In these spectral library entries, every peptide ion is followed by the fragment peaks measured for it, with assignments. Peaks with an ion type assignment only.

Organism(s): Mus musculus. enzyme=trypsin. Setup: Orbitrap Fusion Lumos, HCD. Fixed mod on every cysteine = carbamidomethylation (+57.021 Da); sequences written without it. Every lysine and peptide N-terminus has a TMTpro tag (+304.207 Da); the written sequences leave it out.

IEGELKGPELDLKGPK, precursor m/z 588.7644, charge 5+
155.081|18 <int(GP)>
227.103|21 <int(PE)>
274.690|26 <y2++>
284.125|18 <int(GPE)>
305.215|71 <cleaved tag>
418.299|31 <b1>
451.320|76 <y1>
490.332|17 <int(KG)>
519.352|54 <y4++>
546.392|11 <int(LK)>
547.341|21 <b2>
548.375|38 <y2>
575.894|19 <y5++>
604.361|18 <b3>
605.397|59 <y3>
633.408|45 <y6++>
639.900|100 <b6++>
661.420|16 <int(DLK)>
668.411|68 <b7++>
689.951|15 <y7++>
733.406|91 <b4>
781.459|26 <b9++>
831.508|13 <y10++>
846.491|12 <b5>
895.514|24 <b11++>
Estimated probability: 0.99

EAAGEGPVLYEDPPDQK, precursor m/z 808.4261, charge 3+
136.076|20 <Imm-Y>
155.082|6 <int(GP)>
185.092|8 <int(DP-CO)>
213.087|7 <int(DP)>
249.160|11 <int(LY-CO)>
277.155|8 <int(LY)>
305.215|9 <cleaved tag>
310.140|7 <int(DPP)>
396.233|24 <y4++>
408.140|6 <int(YED)>
434.258|17 <b1>
444.760|92 <y5++>
451.321|28 <y1>
505.295|18 <b2>
562.351|10 <y2-NH3>
576.332|30 <b3>
579.380|25 <y2>
633.354|16 <b4>
694.407|19 <y3>
734.402|11 <a5>
762.397|48 <b5>
791.461|44 <y4>
801.405|6 <b6-H2O>
819.418|100 <b6>
888.513|69 <y5>
987.544|12 <a8>
1015.538|28 <b8>
1016.543|30 <b8 isotope>
1128.624|10 <b9>
1129.629|13 <b9 isotope>
Estimated probability: 0.99